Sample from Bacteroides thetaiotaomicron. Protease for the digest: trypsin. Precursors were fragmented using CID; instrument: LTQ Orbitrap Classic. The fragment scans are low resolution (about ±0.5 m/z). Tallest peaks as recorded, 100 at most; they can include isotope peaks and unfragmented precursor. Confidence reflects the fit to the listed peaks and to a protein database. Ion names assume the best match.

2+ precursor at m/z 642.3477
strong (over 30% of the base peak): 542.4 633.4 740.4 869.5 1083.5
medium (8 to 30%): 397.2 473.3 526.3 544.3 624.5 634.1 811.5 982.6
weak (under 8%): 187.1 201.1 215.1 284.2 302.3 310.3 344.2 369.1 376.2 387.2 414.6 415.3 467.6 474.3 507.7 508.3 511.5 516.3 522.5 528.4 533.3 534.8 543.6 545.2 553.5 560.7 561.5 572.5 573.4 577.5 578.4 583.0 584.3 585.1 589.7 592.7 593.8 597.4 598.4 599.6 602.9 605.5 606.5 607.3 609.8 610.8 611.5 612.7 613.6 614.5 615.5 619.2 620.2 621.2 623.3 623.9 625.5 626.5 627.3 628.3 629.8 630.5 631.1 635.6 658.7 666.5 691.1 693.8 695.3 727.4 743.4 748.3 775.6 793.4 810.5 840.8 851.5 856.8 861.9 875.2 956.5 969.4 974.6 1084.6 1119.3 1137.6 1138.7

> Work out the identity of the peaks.
201.1 b2; 284.2 b3-18; 302.3 b3; 310.3 y2; 397.2 b4-18; 415.3 b4; 473.3 y3; 474.3 y3 isotope; 526.3 b5-18; 533.3 y9-18^2; 542.4 y9^2; 544.3 b5; 545.2 b5 isotope; 633.4 precursor-18^2; 634.1 precursor-17^2; 740.4 y6; 793.4 b8-18; 811.5 b8; 869.5 y7; 982.6 y8; 1083.5 y9; 1084.6 y9 isotope; 1137.6 b10; 1138.7 b10 isotope

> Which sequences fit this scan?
{"TVTIEPAVYYK": "99%"}

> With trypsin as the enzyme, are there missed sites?
None were missed.

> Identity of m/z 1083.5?
m/z: 1083.5 | Ion: y9 | Description: the last 9 residues (TIEPAVYYK), charge 1+

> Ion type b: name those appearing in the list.
b2, b3, b4, b5, b8 and b10.